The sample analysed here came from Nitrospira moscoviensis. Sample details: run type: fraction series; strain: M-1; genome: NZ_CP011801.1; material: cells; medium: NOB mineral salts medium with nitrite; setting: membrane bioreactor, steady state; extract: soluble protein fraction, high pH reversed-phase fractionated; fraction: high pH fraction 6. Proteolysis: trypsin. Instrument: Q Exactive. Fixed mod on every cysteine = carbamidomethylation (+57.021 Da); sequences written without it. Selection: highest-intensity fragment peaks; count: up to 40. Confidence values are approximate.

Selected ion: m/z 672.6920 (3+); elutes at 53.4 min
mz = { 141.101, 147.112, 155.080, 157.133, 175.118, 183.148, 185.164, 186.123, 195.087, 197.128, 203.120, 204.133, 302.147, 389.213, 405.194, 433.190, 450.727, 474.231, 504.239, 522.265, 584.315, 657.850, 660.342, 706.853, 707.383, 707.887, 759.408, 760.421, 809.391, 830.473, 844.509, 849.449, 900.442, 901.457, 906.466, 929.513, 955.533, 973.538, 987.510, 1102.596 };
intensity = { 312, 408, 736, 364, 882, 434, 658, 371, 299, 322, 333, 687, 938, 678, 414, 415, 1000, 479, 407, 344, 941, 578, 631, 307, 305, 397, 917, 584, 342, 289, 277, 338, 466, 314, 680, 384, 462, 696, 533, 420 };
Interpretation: RAPYTAVLTHGFVVDGQGK - 0.99
PTMs: none
Elemental formula: C91H142N26O26
Monoisotopic mass: 2015.0589 Da
Matched intensity: 43%
Bond coverage: 11 of 18
Protein: Isoleucine--tRNA ligase (ileS, A0A0K2G8W7)
Position in protein: 597-615
Peak labels: 147.11: y1, 186.12: y2-H2O, 204.13: y2, 389.21: y4, 504.24: y5, 522.27: y10²⁺, 584.32: b11²⁺, 657.85: b12²⁺, 660.34: b6, 707.38: b13²⁺, 707.89: b13²⁺ 13C, 759.41: b7, 849.45: y8, 906.47: y9, 955.53: b9-H2O, 973.54: b9